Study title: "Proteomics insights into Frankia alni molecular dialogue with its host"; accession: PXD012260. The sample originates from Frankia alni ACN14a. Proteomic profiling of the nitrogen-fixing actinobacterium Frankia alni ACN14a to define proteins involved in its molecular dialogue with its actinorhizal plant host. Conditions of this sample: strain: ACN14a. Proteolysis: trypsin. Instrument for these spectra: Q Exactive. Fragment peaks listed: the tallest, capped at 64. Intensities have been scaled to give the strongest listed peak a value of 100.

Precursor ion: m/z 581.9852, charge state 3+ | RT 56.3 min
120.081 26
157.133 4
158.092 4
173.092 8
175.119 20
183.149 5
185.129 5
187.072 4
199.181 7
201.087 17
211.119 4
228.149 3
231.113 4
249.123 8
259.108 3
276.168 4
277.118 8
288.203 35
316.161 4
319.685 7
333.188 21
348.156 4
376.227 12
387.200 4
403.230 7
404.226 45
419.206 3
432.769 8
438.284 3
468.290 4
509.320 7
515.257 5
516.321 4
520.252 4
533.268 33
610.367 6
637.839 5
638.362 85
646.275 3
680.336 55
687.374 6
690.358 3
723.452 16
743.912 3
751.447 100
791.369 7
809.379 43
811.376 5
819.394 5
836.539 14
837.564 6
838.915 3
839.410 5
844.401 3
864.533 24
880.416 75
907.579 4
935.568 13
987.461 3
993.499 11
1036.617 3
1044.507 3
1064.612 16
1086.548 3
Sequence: ARPIAELIAEFEAGTR
Confidence in the match: 99%
Modifications: none
Formula: C77H126N22O24
Mass error: +1.3 ppm
Explained intensity: 85%
Backbone bonds with an ion: 13 of 15
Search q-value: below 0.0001
Protein: Leucine--tRNA ligase (leuS, Q0RCJ1)
Taxon: Frankia alni
Neutral mass: 1742.934 Da
Residues the ladder does not order: A1-R2, P3-I4
Explained peaks:
| m/z | ion |
|---|---|
| 120.081 | Imm-F |
| 157.133 | internal-IA-CO |
| 158.092 | y1-NH3 |
| 173.092 | internal-AE-CO |
| 175.119 | y1 |
| 185.129 | internal-IA |
| 201.087 | internal-AE |
| 211.119 | b2-NH3 |
| 228.149 | b2 |
| 249.123 | internal-EF-CO |
| 259.108 | internal-EF-H2O |
| 276.168 | y2 |
| 277.118 | internal-EF |
| 316.161 | y3-NH3 |
| 319.685 | b6++ |
| 333.188 | y3 |
| 348.156 | internal-AEF |
| 376.227 | b7++ |
| 387.200 | y4-NH3 |
| 404.226 | y4 |
| 432.769 | b8++ |
| 438.284 | b4 |
| 468.290 | b9++ |
| 509.320 | b5 |
| 515.257 | y5-H2O |
| 533.268 | y5 |
| 610.367 | a6 |
| 638.362 | b6 |
| 680.336 | y6 |
| 723.452 | a7 |
| 751.447 | b7 |
| 791.369 | y7-H2O |
| 809.379 | y7 |
| 836.539 | a8 |
| 864.533 | b8 |
| 880.416 | y8 |
| 907.579 | a9 |
| 935.568 | b9 |
| 993.499 | y9 |
| 1036.617 | a10 |
| 1064.612 | b10 |